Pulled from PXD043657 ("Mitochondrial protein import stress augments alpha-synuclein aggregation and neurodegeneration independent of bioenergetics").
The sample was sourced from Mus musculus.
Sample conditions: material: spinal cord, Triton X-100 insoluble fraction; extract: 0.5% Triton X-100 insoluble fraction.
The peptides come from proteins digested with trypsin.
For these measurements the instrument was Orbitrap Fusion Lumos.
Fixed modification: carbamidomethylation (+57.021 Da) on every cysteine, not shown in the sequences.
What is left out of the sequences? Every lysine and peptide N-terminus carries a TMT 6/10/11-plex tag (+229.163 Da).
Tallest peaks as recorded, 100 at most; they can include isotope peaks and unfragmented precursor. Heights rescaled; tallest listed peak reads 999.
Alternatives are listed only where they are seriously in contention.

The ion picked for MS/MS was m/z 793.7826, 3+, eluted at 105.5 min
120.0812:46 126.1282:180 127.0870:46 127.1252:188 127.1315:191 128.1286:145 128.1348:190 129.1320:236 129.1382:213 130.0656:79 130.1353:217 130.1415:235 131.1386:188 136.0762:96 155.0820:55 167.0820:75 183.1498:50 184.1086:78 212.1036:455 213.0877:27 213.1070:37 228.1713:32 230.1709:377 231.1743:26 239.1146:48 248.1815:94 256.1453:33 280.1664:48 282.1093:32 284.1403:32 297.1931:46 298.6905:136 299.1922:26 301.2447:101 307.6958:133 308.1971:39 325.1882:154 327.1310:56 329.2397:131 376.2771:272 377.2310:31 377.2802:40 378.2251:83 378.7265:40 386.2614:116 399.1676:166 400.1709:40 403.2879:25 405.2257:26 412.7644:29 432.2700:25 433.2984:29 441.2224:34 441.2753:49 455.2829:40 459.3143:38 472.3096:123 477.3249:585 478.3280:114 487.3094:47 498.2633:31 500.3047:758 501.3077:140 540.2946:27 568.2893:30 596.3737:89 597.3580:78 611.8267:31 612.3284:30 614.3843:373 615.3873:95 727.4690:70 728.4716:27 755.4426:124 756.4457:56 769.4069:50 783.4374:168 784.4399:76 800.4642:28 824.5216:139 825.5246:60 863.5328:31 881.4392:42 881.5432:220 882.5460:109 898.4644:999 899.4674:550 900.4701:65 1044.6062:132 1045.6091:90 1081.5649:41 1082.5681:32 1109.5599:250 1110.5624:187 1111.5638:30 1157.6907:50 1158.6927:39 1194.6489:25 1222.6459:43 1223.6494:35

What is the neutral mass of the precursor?
From (m/z − 1.00728) × 3 we get 2378.326 Da.

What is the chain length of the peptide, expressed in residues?
The peptide is 17 residues long.

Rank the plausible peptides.
VGNPWDPNILYGPLHTK, probability 0.99

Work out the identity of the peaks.
tag reporter (126.13); internal GP-CO (127.09); tag reporter (127.13); tag reporter (127.13); tag reporter (128.13); tag reporter (128.13); tag reporter (129.13); tag reporter (129.14); tag reporter (130.14); tag reporter (130.14); tag reporter (131.14); immonium Y (136.08); internal GP (155.08); internal NP-CO (184.11); internal NP (212.10); internal DP (213.09); internal NP iso1 (213.11); cleaved tag (230.17); cleaved tag iso1 (231.17); internal HT (239.11); internal PW-CO (256.15); internal PW (284.14); y3-H2O^2+ (298.69); y3-H2O^2+ iso1 (299.19); a1 (301.24); y3^2+ (307.70); y3^2+ iso1 (308.20); internal PNI (325.19); internal DPN (327.13); b1 (329.24); y1 (376.28); y1 iso1 (377.28); b2 (386.26); internal PWD (399.17); internal PWD iso1 (400.17); internal GPLH (405.23); y5^2+ (412.76); y6-H2O^2+ (432.27); y6^2+ (441.28); y2-H2O (459.31); a3 (472.31); y2 (477.32); y2 iso1 (478.33); b3 (500.30); b3 iso1 (501.31); y3-H2O (596.37); b4 (597.36); y3 (614.38); y3 iso1 (615.39); y4 (727.47); y4 iso1 (728.47); a5 (755.44); a5 iso1 (756.45); b5 (783.44); b5 iso1 (784.44); y5 (824.52); y5 iso1 (825.52); y6-H2O (863.53); b6-NH3 (881.44); y6 (881.54); y6 iso1 (882.55); b6 (898.46); b6 iso1 (899.47); b6 iso2 (900.47); y7 (1044.61); y7 iso1 (1045.61); a8 (1081.56); a8 iso1 (1082.57); b8 (1109.56); b8 iso1 (1110.56); b8 iso2 (1111.56); y8 (1157.69); y8 iso1 (1158.69); a9 (1194.65); b9 (1222.65); b9 iso1 (1223.65)

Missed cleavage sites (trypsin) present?
No missed sites.

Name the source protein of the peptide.
Alpha-aminoadipic semialdehyde dehydrogenase (Aldh7a1, Q9DBF1), residues 359 to 375.

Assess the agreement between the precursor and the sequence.
The calculated value is m/z 793.7790, and the resulting error is +4.5 ppm.